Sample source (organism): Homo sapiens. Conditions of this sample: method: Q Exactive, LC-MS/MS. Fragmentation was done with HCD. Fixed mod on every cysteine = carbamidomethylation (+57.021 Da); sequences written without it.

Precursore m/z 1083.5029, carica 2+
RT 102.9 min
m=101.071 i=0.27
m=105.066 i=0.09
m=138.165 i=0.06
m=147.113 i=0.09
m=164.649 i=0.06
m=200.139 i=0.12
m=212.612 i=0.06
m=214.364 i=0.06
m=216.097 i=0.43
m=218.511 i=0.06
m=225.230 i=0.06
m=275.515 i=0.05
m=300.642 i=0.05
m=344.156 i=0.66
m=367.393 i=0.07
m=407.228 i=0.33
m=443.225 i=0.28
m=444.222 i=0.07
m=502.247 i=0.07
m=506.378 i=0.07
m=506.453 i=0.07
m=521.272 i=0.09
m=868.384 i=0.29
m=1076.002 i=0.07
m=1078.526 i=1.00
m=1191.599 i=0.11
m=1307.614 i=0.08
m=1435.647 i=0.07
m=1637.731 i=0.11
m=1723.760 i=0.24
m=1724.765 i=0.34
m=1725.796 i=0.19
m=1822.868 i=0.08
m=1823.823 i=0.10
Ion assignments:
147.11 → y1
407.23 → y3
521.27 → y4
868.38 → y7
1078.53 → y9
1191.60 → y10
1723.76 → y15
1822.87 → y16
216.10 → b2
344.16 → b3
443.23 → b4
101.07 → immonium Q
1724.77 → y15 M+1
Hits:
- SQQVSSNEDLPISMENPYK (99%)
Modified residues: none
Calculated mass: 2164.9947 Da
Precursor mass error: -1.6 ppm
Bonds covered: 9 of 18
Protein: Small ribosomal subunit protein bS18m (MRPS18C, Q9Y3D5)
Taxon: Homo sapiens